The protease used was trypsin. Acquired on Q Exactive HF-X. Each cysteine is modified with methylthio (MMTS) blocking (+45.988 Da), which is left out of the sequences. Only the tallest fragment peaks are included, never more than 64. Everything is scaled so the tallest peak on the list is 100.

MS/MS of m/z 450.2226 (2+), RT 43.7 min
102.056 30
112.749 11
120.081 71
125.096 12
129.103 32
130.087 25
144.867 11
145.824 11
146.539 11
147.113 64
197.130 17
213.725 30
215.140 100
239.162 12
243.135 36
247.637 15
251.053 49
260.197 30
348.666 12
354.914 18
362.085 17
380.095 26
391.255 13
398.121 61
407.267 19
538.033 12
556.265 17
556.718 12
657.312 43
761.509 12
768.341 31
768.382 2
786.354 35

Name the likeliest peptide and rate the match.
LETCFLK
Est. probability: 0.99

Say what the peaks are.
102.056 E immonium; 120.081 F immonium; 129.103 y1-18; 130.087 y1-17; 147.113 y1; 215.140 a2; 243.135 b2; 251.053 internal TC; 260.197 y2; 362.085 internal ETC-18; 380.095 internal ETC; 398.121 internal TCF; 407.267 y3; 556.265 y4; 657.312 y5; 768.341 y6-18; 786.354 y6

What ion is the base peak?
m/z 215.140, ion a2, the first 2 residues (LE), charge 1+, minus CO.

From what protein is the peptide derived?
Fibrillin-1 (Fbn1, Q61554), residues 957 to 963.

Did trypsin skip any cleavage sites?
Zero.